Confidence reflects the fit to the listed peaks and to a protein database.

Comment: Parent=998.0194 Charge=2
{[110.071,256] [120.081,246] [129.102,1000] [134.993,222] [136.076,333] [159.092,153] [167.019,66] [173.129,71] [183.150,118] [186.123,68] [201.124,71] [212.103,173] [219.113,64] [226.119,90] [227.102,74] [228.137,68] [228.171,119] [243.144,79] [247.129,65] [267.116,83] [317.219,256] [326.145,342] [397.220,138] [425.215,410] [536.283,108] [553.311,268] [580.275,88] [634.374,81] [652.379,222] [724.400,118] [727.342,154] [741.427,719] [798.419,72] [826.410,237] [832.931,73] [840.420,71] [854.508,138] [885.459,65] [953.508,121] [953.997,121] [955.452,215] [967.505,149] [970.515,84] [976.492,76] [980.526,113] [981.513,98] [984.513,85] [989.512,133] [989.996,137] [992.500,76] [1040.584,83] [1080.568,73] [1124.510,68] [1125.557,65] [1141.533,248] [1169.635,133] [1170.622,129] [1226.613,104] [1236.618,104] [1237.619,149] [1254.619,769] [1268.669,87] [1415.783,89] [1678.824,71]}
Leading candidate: KNSSYFVEWIPNNVKVA
Probability correct: 99%
Mods: none
Chemical formula: C93H139N23O26
Precursor error: -1.0 ppm
Explained intensity: 56%
Order taken from the database: K1-N2, S3-Y5, P11-V14, K15-A17
Marked peaks:
- 317.22: y3
- 741.43: y7
- 854.51: y8
- 1040.58: y9
- 1169.64: y10
- 243.14: b2
- 580.28: b5
- 727.34: b6
- 826.41: b7
- 955.45: b8
- 1141.53: b9
- 1254.62: b10
- 1678.82: b14
- 724.40: y7-NH3
- 226.12: b2-NH3
- 1124.51: b9-NH3
- 798.42: a7
- 989.51: parent-NH3++
- 212.10: PN internal
- 228.17: VK internal
- 326.15: PNN internal
- 425.22: PNNV internal
- 553.31: PNNVK internal
- 652.38: PNNVKV internal
- 120.08: imm. F
- 136.08: imm. Y
- 159.09: imm. W

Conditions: Organisms in this study: Escherichia coli and Homo sapiens. Conditions of this sample: strain: A549; material: cells. Data were acquired on peptides that had not been treated with a protease. The instrument was Orbitrap Exploris 480, and the fragmentation method was HCD.